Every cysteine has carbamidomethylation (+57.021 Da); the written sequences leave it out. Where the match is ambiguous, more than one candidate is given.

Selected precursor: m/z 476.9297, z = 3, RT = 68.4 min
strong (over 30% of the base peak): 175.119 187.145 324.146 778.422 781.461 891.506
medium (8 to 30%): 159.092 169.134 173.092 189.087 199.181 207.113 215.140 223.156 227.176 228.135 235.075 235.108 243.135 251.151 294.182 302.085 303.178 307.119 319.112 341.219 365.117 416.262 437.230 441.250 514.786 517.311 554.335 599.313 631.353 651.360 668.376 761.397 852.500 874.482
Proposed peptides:
#1 TLWHLFNTLQR (confidence 99%)
Mods: none; Formula: C67H101N19O16; Calculated mass: 1427.7674 Da; Error: -0.1 ppm; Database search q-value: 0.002; Protein: Mitochondrial antiviral-signaling protein (MAVS, Q7Z434); Location: 54-64; Observed mass: 1427.767 Da; Order not shown by the fragments: T1-L2
Peak identities: 187.145 [a2], 891.506 [y7], 324.146 [int WH], 175.119 [y1], 778.422 [y6], 631.353 [y5], 159.092 [imm. W], 437.230 [int LWH], 215.140 [b2], 303.178 [y2], 517.311 [y4], 416.262 [y3], 514.786 [y8^2+], 251.151 [int HL], 599.313 [y9-NH3^2+], 223.156 [int HL-CO], 651.360 [b5], 874.482 [y7-NH3], 761.397 [y6-NH3]

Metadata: organism=Homo sapiens. Experimental condition: strain: HEK293; material: immunoprecipitated MAVS protein gel band; genotype: MAVS overexpression (plasmid transfection); time: 24 h after transfection; extract: MAVS immunoprecipitation, in-gel trypsin digest. The enzyme used for digestion was trypsin. Spectra were recorded on Orbitrap Exploris 480 using HCD fragmentation.